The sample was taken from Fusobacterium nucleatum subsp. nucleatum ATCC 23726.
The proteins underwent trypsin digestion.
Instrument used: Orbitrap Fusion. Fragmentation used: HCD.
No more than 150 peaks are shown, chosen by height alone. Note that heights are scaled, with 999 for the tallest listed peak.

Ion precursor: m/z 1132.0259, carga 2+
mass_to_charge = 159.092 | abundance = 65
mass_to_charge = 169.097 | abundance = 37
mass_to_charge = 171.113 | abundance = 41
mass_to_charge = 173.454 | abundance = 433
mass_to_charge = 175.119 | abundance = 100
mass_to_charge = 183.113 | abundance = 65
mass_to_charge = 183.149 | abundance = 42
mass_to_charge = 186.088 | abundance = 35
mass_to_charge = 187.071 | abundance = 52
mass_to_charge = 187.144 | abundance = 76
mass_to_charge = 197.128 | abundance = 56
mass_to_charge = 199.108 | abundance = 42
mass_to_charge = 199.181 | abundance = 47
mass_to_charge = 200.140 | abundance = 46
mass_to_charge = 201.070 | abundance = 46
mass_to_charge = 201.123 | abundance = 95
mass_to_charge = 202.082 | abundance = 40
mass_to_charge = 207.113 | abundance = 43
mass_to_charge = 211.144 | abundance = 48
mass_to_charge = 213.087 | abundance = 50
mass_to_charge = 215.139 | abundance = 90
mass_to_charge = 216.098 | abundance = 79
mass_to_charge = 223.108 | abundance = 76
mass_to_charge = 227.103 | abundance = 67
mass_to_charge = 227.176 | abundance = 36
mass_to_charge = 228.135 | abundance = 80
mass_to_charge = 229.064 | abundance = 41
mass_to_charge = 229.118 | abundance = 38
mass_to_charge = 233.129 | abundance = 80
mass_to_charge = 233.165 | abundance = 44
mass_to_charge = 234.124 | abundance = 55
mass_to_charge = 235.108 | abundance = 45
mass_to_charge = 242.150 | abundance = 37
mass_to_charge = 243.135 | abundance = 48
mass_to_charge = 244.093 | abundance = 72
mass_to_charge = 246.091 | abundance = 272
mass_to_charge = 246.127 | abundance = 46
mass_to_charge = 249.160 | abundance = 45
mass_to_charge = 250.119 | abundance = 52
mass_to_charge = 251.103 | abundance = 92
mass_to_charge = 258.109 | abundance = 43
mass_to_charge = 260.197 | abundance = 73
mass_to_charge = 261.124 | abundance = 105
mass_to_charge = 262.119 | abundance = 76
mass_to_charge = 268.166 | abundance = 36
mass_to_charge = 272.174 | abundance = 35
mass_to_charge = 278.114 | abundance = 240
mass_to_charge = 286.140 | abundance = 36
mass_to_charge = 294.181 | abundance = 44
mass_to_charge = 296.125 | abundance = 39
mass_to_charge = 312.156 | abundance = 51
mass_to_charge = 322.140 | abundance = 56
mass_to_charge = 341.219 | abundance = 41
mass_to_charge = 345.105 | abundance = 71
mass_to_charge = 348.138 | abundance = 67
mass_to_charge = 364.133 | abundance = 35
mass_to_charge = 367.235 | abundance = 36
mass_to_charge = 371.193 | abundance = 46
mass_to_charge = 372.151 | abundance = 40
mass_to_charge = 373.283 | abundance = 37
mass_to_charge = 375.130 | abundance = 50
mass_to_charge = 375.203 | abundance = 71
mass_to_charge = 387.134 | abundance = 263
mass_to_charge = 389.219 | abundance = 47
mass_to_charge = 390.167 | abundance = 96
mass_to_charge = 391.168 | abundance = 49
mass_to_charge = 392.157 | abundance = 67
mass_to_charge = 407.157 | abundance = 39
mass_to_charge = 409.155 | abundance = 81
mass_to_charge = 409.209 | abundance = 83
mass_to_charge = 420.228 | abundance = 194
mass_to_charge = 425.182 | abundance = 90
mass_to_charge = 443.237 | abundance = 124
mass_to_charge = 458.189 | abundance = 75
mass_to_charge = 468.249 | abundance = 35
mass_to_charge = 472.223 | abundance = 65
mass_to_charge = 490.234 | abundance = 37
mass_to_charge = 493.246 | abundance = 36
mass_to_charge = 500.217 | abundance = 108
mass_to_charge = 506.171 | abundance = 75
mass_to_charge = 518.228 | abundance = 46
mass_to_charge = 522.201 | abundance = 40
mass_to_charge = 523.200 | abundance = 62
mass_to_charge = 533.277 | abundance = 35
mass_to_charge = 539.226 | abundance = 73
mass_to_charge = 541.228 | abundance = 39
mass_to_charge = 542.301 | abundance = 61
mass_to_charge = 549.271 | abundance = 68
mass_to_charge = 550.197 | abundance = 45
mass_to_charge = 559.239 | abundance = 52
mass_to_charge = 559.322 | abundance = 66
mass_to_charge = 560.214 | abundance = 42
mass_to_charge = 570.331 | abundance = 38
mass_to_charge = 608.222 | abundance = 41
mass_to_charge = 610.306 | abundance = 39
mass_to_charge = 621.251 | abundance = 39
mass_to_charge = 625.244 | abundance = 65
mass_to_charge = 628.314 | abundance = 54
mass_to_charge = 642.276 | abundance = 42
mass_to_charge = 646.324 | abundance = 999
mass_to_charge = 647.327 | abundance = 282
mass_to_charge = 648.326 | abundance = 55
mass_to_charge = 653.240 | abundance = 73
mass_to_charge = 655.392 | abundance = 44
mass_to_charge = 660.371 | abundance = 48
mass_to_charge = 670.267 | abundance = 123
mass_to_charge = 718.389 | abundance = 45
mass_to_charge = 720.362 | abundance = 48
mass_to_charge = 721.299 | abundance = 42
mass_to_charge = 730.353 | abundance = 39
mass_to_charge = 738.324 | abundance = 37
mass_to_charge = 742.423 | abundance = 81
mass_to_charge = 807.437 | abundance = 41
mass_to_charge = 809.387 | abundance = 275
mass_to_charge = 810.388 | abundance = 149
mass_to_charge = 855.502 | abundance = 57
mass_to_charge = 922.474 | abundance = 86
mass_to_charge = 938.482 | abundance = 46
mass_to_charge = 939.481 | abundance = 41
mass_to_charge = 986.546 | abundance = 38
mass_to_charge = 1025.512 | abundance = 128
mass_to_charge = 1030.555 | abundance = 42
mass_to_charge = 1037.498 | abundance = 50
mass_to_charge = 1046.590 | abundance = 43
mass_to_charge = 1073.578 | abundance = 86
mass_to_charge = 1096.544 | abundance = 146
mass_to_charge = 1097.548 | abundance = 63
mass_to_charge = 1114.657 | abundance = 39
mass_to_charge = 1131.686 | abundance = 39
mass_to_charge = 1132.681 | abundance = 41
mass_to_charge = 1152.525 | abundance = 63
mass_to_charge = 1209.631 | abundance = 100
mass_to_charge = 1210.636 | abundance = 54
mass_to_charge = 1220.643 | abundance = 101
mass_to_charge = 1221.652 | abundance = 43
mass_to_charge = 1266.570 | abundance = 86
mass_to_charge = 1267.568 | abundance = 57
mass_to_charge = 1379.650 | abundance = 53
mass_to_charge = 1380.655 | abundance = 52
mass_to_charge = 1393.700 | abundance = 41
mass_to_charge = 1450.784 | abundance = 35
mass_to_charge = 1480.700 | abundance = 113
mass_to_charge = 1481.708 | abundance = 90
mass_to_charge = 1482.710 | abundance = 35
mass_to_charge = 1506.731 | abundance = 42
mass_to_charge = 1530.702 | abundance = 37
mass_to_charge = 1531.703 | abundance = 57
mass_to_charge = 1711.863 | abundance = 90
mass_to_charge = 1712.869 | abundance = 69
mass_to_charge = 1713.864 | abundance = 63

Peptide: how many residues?
18 residues in total.

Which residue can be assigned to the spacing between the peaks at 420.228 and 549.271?
gap=129.043; residue=glutamate (E); residue mass=129.043

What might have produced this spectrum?
MNYNFITINDDIYPEC[Carbamidomethyl]LK
Confidence: 99%

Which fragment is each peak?
260.197 -> y(2), 420.228 -> y(3), 549.271 -> y(4), 646.324 -> y(5), 809.387 -> y(6), 922.474 -> y(7), 1037.498 -> y(8), 1152.525 -> y(9), 1266.570 -> y(10), 1379.650 -> y(11), 1480.700 -> y(12), 246.091 -> b(2), 409.155 -> b(3), 523.200 -> b(4), 670.267 -> b(5), 628.314 -> y(5)-H2O, 229.064 -> b(2)-NH3, 506.171 -> b(4)-NH3, 653.240 -> b(5)-NH3, 642.276 -> a(5), 345.105 -> internal NDD, 375.203 -> internal NFI, 387.134 -> internal PEC[Carbamidomethyl], 390.167 -> internal YPE, 392.157 -> internal NYN, 425.182 -> internal YNF, 458.189 -> internal INDD, 500.217 -> internal PEC[Carbamidomethyl]L, 539.226 -> internal NYNF, 550.197 -> internal YPEC[Carbamidomethyl], 391.168 -> internal YPE iso1, 647.327 -> y(5) iso1, 648.326 -> y(5) iso2, 810.388 -> y(6) iso1, 1267.568 -> y(10) iso1, 1380.655 -> y(11) iso1, 1481.708 -> y(12) iso1, 1482.710 -> y(12) iso2

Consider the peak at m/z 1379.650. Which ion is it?
m/z 1379.650, ion y(11), the last 11 residues (INDDIYPECLK), charge 1+.

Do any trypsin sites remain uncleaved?
Count: 0.